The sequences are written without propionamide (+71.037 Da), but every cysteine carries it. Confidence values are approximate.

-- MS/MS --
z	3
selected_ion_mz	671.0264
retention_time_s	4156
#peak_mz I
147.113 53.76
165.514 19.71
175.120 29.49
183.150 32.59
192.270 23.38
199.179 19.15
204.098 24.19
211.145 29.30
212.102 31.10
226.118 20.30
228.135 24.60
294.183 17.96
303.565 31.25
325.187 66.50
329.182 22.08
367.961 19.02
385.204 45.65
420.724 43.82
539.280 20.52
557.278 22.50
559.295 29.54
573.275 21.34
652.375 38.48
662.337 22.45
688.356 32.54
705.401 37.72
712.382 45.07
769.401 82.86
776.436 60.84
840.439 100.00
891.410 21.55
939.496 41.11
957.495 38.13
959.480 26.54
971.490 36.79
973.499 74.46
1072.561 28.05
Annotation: -
Sequences that fit: unknown
Neutral mass: 2010.057 Da

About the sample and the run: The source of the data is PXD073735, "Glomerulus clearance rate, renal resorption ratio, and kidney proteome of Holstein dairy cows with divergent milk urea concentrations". Organism(s): Bos taurus. Sample details: strain: German Holstein; material: kidney cortex and medulla; medium: total mixed ration, 15% crude protein. The enzyme used for digestion was trypsin. The mass spectrometer used for acquisition was Q Exactive HF.